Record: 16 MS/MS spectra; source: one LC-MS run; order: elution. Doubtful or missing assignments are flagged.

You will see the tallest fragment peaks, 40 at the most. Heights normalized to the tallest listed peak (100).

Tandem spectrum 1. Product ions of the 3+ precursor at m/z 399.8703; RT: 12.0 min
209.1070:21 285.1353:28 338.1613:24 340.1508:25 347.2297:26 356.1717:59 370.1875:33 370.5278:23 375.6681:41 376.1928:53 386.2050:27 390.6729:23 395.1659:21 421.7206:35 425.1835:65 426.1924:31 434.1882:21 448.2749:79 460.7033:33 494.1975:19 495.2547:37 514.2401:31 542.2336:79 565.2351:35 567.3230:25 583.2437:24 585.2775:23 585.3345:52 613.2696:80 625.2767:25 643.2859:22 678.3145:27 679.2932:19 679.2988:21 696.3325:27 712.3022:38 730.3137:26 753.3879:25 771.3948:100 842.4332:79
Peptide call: AHFAGEHTSLK (firm)
Calculated monoisotopic mass: 1196.5938 Da
Measured neutral mass: 1196.589 Da
Stretches of unproven order: G5-E6, S9-K11
Matched peaks: {"285.1353": "internal HF", "338.1613": "b3-H2O", "347.2297": "y3", "356.1717": "b3", "375.6681": "b7++", "376.1928": "y10+++", "386.2050": "y7++", "395.1659": "internal AGEH", "421.7206": "y8++", "426.1924": "b8++", "448.2749": "y4", "460.7033": "b9-H2O++", "495.2547": "y9++", "567.3230": "y5-H2O", "585.2775": "a6", "585.3345": "y5", "613.2696": "b6", "753.3879": "y7-H2O", "771.3948": "y7", "842.4332": "y8"}

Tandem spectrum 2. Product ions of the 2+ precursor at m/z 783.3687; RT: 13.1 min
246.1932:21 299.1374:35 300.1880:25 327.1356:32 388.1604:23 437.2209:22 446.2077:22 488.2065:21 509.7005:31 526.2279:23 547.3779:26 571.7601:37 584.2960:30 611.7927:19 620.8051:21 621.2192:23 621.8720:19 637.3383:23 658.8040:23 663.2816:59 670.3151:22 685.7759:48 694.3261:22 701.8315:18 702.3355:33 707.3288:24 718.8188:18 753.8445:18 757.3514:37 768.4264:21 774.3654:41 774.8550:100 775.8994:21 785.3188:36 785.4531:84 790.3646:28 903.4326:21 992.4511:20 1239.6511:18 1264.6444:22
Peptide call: YYAQHLNENQTGK (good)
Calculated monoisotopic mass: 1564.7270 Da
Measured neutral mass: 1564.723 Da
Stretches of unproven order: A3-Q4, N7-K13
Matched peaks: {"299.1374": "a2", "327.1356": "b2", "526.2279": "b4", "611.7927": "y11-NH3++", "663.2816": "b5", "701.8315": "y12++", "774.3654": "prec-H2O++", "774.8550": "prec-NH3++", "790.3646": "y7", "903.4326": "y8"}

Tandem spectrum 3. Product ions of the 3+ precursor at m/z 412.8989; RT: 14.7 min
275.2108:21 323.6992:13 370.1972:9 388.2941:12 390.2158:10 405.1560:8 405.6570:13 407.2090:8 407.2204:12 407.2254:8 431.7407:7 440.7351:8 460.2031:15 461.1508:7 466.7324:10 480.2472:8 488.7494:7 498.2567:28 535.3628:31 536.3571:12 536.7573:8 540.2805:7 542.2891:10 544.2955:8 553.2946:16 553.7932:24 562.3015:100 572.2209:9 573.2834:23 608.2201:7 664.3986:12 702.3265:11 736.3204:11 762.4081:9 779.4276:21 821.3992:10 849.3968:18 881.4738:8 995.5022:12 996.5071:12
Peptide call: IKDTDEFIKK (firm)
Calculated monoisotopic mass: 1235.6762 Da
Measured neutral mass: 1235.675 Da
Stretches of unproven order: none
Matched peaks: {"275.2108": "y2", "323.6992": "y5-H2O++", "388.2941": "y3", "390.2158": "y6++", "407.2254": "prec-NH3+++", "431.7407": "y7-H2O++", "440.7351": "y7++", "460.2031": "internal KDTD", "461.1508": "internal DTDE", "498.2567": "y8++", "535.3628": "y4", "553.2946": "y9-H2O++", "553.7932": "y9-NH3++", "562.3015": "y9++", "573.2834": "b5", "664.3986": "y5", "702.3265": "b6", "762.4081": "y6-NH3", "779.4276": "y6", "821.3992": "a7", "849.3968": "b7", "995.5022": "y8", "996.5071": "y8 isotope"}

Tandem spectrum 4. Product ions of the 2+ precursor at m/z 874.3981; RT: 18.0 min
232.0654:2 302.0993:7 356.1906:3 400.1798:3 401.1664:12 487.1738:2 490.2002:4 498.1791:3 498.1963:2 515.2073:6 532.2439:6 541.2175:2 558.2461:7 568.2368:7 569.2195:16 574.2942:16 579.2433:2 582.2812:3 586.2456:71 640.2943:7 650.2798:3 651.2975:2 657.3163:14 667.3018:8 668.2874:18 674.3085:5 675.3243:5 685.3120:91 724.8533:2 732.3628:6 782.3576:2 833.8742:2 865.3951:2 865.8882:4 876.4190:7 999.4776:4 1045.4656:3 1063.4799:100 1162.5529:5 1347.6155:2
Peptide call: DDAVNAVPSM(ox)GTPTGGSR (good)
Calculated monoisotopic mass: 1746.7843 Da
Measured neutral mass: 1746.782 Da
Stretches of unproven order: D1-A3, S9-M10, G11-T12, P13-R18
Matched peaks: {"302.0993": "b3", "356.1906": "internal AVNA", "400.1798": "internal DAVN", "401.1664": "b4", "498.1791": "b5-NH3", "515.2073": "b5", "532.2439": "y11++", "558.2461": "a6", "568.2368": "b6-H2O", "569.2195": "b6-NH3", "574.2942": "y6", "586.2456": "b6", "657.3163": "a7", "667.3018": "b7-H2O", "668.2874": "b7-NH3", "674.3085": "y14++", "685.3120": "b7", "732.3628": "y8", "782.3576": "b8", "865.3951": "prec-H2O++", "865.8882": "prec-NH3++", "999.4776": "y11-CH4SO", "1045.4656": "y11-H2O", "1063.4799": "y11", "1162.5529": "y12", "1347.6155": "y14"}

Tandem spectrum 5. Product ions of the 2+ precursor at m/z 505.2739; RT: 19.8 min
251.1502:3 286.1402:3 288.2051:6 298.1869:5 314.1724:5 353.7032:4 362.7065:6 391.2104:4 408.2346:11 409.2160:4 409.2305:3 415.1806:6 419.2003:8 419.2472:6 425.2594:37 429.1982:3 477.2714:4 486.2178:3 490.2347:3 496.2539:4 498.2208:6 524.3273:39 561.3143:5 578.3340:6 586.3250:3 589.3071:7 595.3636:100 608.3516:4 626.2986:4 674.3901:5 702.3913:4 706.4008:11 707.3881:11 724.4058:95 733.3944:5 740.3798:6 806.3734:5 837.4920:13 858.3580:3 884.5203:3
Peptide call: GDLEAVHLR (firm)
Calculated monoisotopic mass: 1008.5352 Da
Measured neutral mass: 1008.533 Da
Stretches of unproven order: G1-D2, L8-R9
Matched peaks: {"251.1502": "internal HL", "286.1402": "b3", "288.2051": "y2", "298.1869": "y5++", "353.7032": "y6-H2O++", "362.7065": "y6++", "408.2346": "y3-NH3", "409.2160": "b8-H2O++", "415.1806": "b4", "419.2472": "y7++", "425.2594": "y3", "429.1982": "internal DLEA", "486.2178": "b5", "524.3273": "y4", "578.3340": "y5-NH3", "595.3636": "y5", "706.4008": "y6-H2O", "707.3881": "y6-NH3", "724.4058": "y6", "837.4920": "y7"}

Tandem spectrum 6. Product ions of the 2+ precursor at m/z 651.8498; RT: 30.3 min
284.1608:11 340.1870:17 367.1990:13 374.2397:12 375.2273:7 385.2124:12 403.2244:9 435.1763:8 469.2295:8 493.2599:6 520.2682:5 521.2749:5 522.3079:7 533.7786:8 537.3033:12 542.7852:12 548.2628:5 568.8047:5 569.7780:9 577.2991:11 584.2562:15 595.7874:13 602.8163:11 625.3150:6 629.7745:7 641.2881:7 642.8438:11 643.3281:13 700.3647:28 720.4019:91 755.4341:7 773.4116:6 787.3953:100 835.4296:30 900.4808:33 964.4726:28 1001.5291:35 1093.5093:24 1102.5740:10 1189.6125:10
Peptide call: LSTTLSYYNIK (firm)
Calculated monoisotopic mass: 1301.6867 Da
Measured neutral mass: 1301.685 Da
Stretches of unproven order: N9-K11
Matched peaks: {"284.1608": "b3-H2O", "374.2397": "y3", "385.2124": "b4-H2O", "537.3033": "y4", "542.7852": "y9-H2O++", "642.8438": "prec-H2O++", "700.3647": "y5", "787.3953": "y6", "900.4808": "y7", "1001.5291": "y8", "1102.5740": "y9", "1189.6125": "y10"}

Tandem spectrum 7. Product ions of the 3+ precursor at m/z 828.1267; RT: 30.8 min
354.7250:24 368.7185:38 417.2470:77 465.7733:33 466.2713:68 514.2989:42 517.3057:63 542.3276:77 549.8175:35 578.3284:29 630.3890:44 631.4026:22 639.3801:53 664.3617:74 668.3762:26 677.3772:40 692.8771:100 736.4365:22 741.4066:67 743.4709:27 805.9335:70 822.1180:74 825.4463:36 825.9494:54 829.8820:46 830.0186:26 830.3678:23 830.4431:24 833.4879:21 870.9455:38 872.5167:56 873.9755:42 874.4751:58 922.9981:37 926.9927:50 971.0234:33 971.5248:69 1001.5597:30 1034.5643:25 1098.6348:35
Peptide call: KKDVAPPPPPAGPTQEELLTQIR (firm)
Calculated monoisotopic mass: 2481.3591 Da
Measured neutral mass: 2481.358 Da
Stretches of unproven order: K1-A5, P13-T14, T20-R23
Matched peaks: {"368.7185": "b7++", "417.2470": "b8++", "465.7733": "b9++", "514.2989": "b10++", "517.3057": "y4", "542.3276": "b5", "549.8175": "b11++", "578.3284": "b12++", "630.3890": "y5", "639.3801": "b6", "664.3617": "y11++", "668.3762": "b14-H2O++", "677.3772": "b14++", "692.8771": "y12++", "736.4365": "b7", "741.4066": "b15++", "743.4709": "y6", "805.9335": "b16++", "822.1180": "prec-H2O+++", "825.4463": "y15++", "825.9494": "y15++ isotope", "833.4879": "b8", "872.5167": "y7", "873.9755": "y16++", "874.4751": "y16++ isotope", "926.9927": "b18++", "971.0234": "y18++", "971.5248": "y18++ isotope", "1001.5597": "y8", "1098.6348": "b11"}

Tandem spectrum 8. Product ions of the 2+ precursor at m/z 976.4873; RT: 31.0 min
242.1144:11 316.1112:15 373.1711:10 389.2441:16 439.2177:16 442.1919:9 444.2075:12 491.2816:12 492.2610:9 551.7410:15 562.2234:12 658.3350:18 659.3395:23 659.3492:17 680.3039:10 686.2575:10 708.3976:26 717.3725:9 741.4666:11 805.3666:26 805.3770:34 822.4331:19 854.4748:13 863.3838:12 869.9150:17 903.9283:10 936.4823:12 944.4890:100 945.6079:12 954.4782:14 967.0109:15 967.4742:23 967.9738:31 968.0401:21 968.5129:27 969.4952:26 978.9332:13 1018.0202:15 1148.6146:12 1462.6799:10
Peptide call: TIAEDKM(ox)PDLNAFTIEK (good)
Calculated monoisotopic mass: 1950.9608 Da
Measured neutral mass: 1950.960 Da
Stretches of unproven order: T1-K6, P8-L10, A12-F13, I15-K17
Matched peaks: {"316.1112": "internal AED", "373.1711": "internal EDK", "389.2441": "y3", "444.2075": "internal AEDK", "658.3350": "b6", "708.3976": "y6", "805.3770": "b7", "822.4331": "y7", "944.4890": "prec-CH4SO++", "967.4742": "prec-H2O++", "967.9738": "prec-NH3++", "1462.6799": "b13"}

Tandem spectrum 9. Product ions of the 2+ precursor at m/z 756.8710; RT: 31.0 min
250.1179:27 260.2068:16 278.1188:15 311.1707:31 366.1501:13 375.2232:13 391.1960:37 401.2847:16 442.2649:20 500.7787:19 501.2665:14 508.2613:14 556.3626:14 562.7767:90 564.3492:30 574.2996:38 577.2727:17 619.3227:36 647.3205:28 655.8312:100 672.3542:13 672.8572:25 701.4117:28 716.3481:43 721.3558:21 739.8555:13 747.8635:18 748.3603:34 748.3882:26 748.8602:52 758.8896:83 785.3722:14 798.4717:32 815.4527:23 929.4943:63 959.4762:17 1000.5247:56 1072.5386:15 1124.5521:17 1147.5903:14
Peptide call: AMYFANNHYLLR (firm)
Calculated monoisotopic mass: 1511.7344 Da
Measured neutral mass: 1511.727 Da
Stretches of unproven order: L10-R12
Matched peaks: {"366.1501": "b3", "401.2847": "y3", "500.7787": "y8++", "564.3492": "y4", "574.2996": "y9++", "647.3205": "y10-NH3++", "655.8312": "y10++", "701.4117": "y5", "721.3558": "y11++", "747.8635": "prec-H2O++", "748.3603": "prec-NH3++", "748.8602": "prec-NH3++ isotope", "815.4527": "y6", "929.4943": "y7", "1000.5247": "y8", "1147.5903": "y9"}
Further peaks fit a co-eluting peptide: NYLPELHAIEC(cam)R [z=2] - b3 391.1960, y4 577.2727, y6 785.3722, y9 1124.5521

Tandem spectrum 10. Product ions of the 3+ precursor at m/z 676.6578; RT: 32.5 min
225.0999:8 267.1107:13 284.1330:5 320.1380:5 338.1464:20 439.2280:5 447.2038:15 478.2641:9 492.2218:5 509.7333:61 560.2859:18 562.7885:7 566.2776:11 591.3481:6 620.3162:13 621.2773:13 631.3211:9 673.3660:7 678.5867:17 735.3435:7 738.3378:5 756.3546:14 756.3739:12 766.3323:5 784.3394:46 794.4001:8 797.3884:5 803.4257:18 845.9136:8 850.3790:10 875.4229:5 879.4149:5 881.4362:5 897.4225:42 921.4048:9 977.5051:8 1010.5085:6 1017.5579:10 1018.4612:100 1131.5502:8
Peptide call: EHAPWYIIPADDKDMAR (firm)
Calculated monoisotopic mass: 2026.9571 Da
Measured neutral mass: 2026.952 Da
Stretches of unproven order: E1-H2, D14-R17
Matched peaks: {"267.1107": "b2", "320.1380": "b3-H2O", "338.1464": "b3", "447.2038": "internal PWY", "492.2218": "y4", "509.7333": "y9++", "560.2859": "internal PWYI", "566.2776": "y10++", "620.3162": "y5", "621.2773": "b5", "673.3660": "internal PWYII", "735.3435": "y6", "766.3323": "b6-H2O", "784.3394": "b6", "797.3884": "y13++", "845.9136": "y14++", "850.3790": "y7", "879.4149": "b7-H2O", "881.4362": "y15++", "897.4225": "b7", "921.4048": "y8", "1010.5085": "b8", "1018.4612": "y9", "1131.5502": "y10"}

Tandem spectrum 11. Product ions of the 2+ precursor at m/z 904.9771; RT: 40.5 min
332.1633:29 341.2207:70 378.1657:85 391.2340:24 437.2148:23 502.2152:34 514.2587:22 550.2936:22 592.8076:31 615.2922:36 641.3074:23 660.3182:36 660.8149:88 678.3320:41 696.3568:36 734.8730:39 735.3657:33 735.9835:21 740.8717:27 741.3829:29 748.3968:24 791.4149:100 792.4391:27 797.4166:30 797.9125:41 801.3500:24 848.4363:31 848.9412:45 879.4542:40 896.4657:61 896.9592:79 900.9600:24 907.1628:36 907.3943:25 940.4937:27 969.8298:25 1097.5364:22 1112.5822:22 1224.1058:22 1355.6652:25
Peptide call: INLIGDDKGGLYLFDR (firm)
Calculated monoisotopic mass: 1807.9468 Da
Measured neutral mass: 1807.940 Da
Stretches of unproven order: G5-D7, G9-Y12, F14-R16
Matched peaks: {"341.2207": "b3", "437.2148": "y3", "550.2936": "y4", "641.3074": "y11-NH3++", "678.3320": "y12++", "734.8730": "y13++", "741.3829": "b7", "791.4149": "y14++", "848.4363": "y15++", "848.9412": "y15++ isotope", "896.4657": "prec-NH3++", "896.9592": "prec-NH3++ isotope", "940.4937": "y8", "1355.6652": "y12"}

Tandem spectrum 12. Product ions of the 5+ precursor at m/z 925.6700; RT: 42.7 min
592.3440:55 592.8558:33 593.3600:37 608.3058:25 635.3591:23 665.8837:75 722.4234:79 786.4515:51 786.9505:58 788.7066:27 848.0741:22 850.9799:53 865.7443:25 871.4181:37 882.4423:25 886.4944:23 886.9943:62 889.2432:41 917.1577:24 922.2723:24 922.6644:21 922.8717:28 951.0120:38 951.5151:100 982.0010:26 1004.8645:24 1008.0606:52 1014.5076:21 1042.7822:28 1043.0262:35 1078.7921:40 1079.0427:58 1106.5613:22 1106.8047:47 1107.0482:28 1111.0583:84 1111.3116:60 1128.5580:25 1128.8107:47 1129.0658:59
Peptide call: IAQFLEHFQTSGQEFNKPEMTFIEAEQLFPAGHLLHPLTK (tentative)
Measured neutral mass: 4623.314 Da
Matched peaks: {"592.3440": "y11++", "608.3058": "b10++", "665.8837": "y12++", "722.4234": "y13++", "786.4515": "y14++", "786.9505": "y14++ isotope", "850.9799": "y15++", "886.4944": "y16++", "922.2723": "prec-NH3^5", "951.0120": "y17++", "1043.0262": "b18-H2O++"}

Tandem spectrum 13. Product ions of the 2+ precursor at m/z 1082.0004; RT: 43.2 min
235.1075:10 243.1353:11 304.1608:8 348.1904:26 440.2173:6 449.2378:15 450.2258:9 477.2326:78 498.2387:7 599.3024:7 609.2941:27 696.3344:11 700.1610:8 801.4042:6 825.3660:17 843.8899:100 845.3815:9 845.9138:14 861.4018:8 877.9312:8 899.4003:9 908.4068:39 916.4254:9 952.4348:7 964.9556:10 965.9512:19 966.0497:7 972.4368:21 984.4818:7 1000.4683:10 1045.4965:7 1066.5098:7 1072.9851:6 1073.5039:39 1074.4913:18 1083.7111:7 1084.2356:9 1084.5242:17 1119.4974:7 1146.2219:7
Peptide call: YAIEPNLDQFFESGTFER (firm)
Calculated monoisotopic mass: 2161.9956 Da
Measured neutral mass: 2161.986 Da
Stretches of unproven order: P5-L7, G14-F16, E17-R18
Matched peaks: {"235.1075": "b2", "304.1608": "y2", "348.1904": "b3", "449.2378": "a4", "477.2326": "b4", "609.2941": "y5", "696.3344": "y6", "801.4042": "b7", "825.3660": "y7", "843.8899": "y14++", "899.4003": "b8-NH3", "908.4068": "y15++", "916.4254": "b8", "964.9556": "y16++", "972.4368": "y8", "1000.4683": "y17++", "1072.9851": "prec-H2O++", "1073.5039": "prec-NH3++", "1119.4974": "y9"}

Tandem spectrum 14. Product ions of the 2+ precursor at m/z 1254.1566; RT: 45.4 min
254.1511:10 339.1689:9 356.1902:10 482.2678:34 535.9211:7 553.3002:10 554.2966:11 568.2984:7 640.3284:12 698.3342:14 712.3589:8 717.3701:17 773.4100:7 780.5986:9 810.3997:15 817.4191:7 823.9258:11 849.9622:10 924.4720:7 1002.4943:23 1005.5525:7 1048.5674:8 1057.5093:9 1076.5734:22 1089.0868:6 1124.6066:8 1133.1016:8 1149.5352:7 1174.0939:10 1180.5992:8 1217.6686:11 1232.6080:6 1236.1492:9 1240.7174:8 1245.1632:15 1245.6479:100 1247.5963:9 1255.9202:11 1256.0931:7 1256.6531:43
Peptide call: QNIPDELLNEILINATYAPTHK (good)
Calculated monoisotopic mass: 2506.3068 Da
Measured neutral mass: 2506.299 Da
Stretches of unproven order: Q1-N2, P4-L7, L8-I13, N14-A15, T16-Y17, P19-K22
Matched peaks: {"339.1689": "b3-NH3", "356.1902": "b3", "482.2678": "y4", "553.3002": "y5", "810.3997": "b7", "817.4191": "y7", "1002.4943": "y9", "1076.5734": "y19++", "1124.6066": "y20-NH3++", "1133.1016": "y20++", "1149.5352": "b10-NH3", "1245.1632": "prec-H2O++", "1245.6479": "prec-NH3++"}

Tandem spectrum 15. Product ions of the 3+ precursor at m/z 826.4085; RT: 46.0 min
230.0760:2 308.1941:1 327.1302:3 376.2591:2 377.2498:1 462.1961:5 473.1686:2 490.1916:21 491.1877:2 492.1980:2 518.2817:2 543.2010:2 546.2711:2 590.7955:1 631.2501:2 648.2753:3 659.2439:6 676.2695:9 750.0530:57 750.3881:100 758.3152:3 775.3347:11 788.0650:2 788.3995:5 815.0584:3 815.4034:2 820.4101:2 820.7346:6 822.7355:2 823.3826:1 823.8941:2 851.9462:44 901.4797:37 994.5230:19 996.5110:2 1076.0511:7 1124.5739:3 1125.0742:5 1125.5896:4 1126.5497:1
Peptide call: DNPYWVPPIIADELESFDKTK (good)
Calculated monoisotopic mass: 2476.2162 Da
Measured neutral mass: 2476.204 Da
Stretches of unproven order: P7-D18, K19-K21
Matched peaks: {"230.0760": "b2", "308.1941": "internal PPI", "327.1302": "b3", "376.2591": "y3", "462.1961": "a4", "473.1686": "b4-NH3", "490.1916": "b4", "546.2711": "internal PYWV", "648.2753": "a5", "659.2439": "b5-NH3", "676.2695": "b5", "750.0530": "y19+++", "750.3881": "y19+++ isotope", "758.3152": "b6-NH3", "775.3347": "b6", "788.0650": "y20+++", "788.3995": "y20+++ isotope", "820.4101": "prec-H2O+++", "820.7346": "prec-NH3+++", "851.9462": "y15++", "901.4797": "y16++", "994.5230": "y17++", "1076.0511": "y18++", "1124.5739": "y19++", "1125.0742": "y19++ isotope"}

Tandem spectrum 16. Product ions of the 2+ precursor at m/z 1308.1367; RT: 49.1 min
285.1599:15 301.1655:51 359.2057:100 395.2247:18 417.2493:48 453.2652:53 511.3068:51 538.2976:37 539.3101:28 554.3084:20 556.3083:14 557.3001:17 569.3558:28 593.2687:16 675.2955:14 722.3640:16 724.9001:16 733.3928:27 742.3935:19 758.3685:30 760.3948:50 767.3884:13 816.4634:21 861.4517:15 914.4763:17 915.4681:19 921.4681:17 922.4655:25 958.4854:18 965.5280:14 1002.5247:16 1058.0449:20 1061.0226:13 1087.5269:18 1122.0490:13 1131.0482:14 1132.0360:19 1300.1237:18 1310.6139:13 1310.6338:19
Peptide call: AVNASLGFTASFGDFTATVDGYYIK (good)
Calculated monoisotopic mass: 2614.2591 Da
Measured neutral mass: 2614.259 Da
Stretches of unproven order: A1-N3, A4-L6, G7-F8, A10-A17, T18-V19, D20-K25
Matched peaks: {"285.1599": "b3", "538.2976": "b6-H2O", "556.3083": "b6", "742.3935": "b8-H2O", "758.3685": "y6", "760.3948": "b8", "861.4517": "b9", "914.4763": "b10-H2O", "915.4681": "b10-NH3", "958.4854": "y8", "1122.0490": "y21-NH3++"}

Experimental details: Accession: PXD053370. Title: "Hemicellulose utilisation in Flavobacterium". The sample was taken from Flavobacterium sp. F52. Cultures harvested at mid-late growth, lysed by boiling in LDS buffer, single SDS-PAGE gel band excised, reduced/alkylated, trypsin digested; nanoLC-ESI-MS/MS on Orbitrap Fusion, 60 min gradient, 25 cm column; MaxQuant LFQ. Conditions of this sample: strain: DSM2064 (UW101); material: whole cells; medium: minimal A medium with xyloglucan. The protein sample was treated with trypsin for digestion. MS instrument: Orbitrap Fusion.